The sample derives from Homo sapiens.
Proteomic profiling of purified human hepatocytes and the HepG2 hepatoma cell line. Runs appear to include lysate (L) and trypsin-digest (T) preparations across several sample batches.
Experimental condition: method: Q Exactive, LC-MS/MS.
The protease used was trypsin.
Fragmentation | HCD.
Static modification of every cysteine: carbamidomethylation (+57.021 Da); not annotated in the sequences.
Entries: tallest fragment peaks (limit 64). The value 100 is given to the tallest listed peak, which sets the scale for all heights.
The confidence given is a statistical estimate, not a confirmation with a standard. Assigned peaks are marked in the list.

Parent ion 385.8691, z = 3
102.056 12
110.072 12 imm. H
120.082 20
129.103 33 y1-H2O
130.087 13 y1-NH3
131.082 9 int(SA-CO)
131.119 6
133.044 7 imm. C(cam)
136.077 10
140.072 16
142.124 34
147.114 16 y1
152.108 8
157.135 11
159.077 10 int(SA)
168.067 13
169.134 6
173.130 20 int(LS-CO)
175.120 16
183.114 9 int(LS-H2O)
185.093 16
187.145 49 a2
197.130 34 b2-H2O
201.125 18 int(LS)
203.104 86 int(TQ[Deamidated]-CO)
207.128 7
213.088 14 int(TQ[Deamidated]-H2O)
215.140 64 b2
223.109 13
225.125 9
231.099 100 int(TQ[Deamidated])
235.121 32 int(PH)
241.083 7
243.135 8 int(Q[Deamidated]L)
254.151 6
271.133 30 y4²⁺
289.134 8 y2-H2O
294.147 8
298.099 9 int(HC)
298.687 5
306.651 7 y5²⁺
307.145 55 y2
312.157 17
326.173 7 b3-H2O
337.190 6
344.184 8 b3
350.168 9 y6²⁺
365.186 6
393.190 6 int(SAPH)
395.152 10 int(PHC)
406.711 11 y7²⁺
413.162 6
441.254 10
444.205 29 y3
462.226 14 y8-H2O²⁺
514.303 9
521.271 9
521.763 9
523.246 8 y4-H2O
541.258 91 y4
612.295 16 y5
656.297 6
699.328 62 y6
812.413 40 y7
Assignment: ITQ[Deamidated]LSAPHCK
ID confidence: confident
Modifications: deamidation on Q3; Mass error: +8.7 ppm; Cleavages seen: 8 of 9; Species: Homo sapiens; Observed mass: 1154.585 Da